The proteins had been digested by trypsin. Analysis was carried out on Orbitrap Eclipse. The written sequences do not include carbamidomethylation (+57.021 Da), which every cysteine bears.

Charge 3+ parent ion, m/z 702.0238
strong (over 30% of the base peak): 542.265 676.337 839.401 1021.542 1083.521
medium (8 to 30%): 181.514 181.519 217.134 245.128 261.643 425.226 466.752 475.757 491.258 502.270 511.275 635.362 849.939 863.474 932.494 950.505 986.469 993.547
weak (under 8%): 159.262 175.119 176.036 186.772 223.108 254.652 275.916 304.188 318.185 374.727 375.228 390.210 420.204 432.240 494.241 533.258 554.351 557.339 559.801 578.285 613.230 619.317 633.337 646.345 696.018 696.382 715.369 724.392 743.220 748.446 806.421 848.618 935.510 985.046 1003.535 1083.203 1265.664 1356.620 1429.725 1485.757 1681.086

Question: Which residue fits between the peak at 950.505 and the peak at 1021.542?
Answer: The difference is 71.037, which corresponds to alanine (A), residue mass 71.037.

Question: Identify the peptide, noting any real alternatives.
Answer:
* RPGNPLLDSAPFYGQTTNR | 99%

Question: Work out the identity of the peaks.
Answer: y1 175.119 | int PF-CO 217.134 | int PF 245.128 | b5++ 261.643 | b6++ 318.185 | b7++ 374.727 | y3 390.210 | y7++ 420.204 | b4 425.226 | b8++ 432.240 | b9-H2O++ 466.752 | b9++ 475.757 | y4 491.258 | b10-H2O++ 502.270 | b10++ 511.275 | y9-H2O++ 533.258 | y9++ 542.265 | b11++ 559.801 | y5 619.317 | b12++ 633.337 | b6 635.362 | y6 676.337 | parent-H2O+++ 696.018 | b7 748.446 | y7 839.401 | b8 863.474 | b9-H2O 932.494 | b9 950.505 | y8 986.469 | a10 993.547 | b10-H2O 1003.535 | b10 1021.542 | y9 1083.521 | b12 1265.664 | y12 1356.620 | b14 1485.757

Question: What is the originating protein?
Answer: Uncharacterized protein (CHLRE_17g724400v5, A8J6L0), residues 80 to 98.

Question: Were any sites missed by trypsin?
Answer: Missed sites: 0.